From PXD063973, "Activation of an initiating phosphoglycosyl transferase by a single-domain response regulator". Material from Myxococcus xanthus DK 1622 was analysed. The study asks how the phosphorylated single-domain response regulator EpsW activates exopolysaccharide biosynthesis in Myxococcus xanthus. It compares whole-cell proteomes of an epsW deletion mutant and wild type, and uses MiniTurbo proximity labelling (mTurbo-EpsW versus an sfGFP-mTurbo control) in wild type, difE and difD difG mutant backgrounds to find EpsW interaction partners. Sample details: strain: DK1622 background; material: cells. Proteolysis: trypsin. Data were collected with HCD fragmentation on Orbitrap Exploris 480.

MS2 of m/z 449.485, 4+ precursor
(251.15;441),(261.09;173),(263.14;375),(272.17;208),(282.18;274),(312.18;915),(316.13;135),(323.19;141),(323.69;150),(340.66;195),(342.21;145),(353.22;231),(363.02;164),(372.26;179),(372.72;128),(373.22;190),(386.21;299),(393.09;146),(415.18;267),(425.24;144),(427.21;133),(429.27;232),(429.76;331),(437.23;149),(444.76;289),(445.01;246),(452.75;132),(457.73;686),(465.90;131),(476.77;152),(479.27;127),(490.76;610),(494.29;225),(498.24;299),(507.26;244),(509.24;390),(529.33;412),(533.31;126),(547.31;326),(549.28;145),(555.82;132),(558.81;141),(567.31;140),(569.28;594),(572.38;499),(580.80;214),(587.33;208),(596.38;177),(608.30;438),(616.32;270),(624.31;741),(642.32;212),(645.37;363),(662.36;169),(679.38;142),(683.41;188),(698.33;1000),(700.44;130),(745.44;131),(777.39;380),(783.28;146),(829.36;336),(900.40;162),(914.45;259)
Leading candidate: LTGKPVVEAAMEAADHR
Posterior probability: 99%
PTMs: none
Molecular formula: C76H127N23O25S
Monoisotopic mass: 1793.9094 Da
Intensity explained: 26%
Backbone bonds with an ion: 9 of 16
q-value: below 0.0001
Protein match: Uncharacterized protein (MXAN_3701, Q1D636)
Residues: 335-351
Neutral mass: 1793.911 Da
Order not shown by the fragments: L1-K4, P5-V6, V7-A9, H16-R17
Annotation: 312.18 (y2); 340.66 (y6-H2O²⁺); 415.18 (y7²⁺); 425.24 (PVVE internal); 427.21 (y3); 465.90 (y13³⁺); 498.24 (y4); 567.31 (PVVEAA internal); 569.28 (y5); 596.38 (b6); 698.33 (y6); 829.36 (y7); 900.40 (y8)
Probable second peptide in the scan: HLEEVKPFLQSIKPK (4+), giving 251.15 (b2); 372.26 (y3); 509.24 (b4); 572.38 (y5); 700.44 (y6)